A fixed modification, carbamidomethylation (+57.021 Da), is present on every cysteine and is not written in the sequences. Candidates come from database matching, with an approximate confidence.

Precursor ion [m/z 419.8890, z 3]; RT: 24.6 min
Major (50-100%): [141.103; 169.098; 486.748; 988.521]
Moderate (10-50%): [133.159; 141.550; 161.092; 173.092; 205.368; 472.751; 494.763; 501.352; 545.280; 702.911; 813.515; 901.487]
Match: PATSGDNNRKVV
Chance of being right: 0.90
Other candidates: none found
PTMs: none
Molecular formula: C51H88N18O19
Calculated monoisotopic mass: 1256.6473 Da
Mass error: -1.7 ppm
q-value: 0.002
Neutral mass: 1256.645 Da
Peptide ends: one end was not made by the enzyme
Order not shown by the fragments: P1-A2, G5-N8, R9-V12
Ion assignments: a2 (141.10), b2 (169.10), y9 (988.52), y8 (901.49), y9++ (494.76), y4 (501.35), AT internal (173.09)

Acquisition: Digestion: Asp-N. Instrument = Orbitrap Exploris 480; fragmentation = HCD.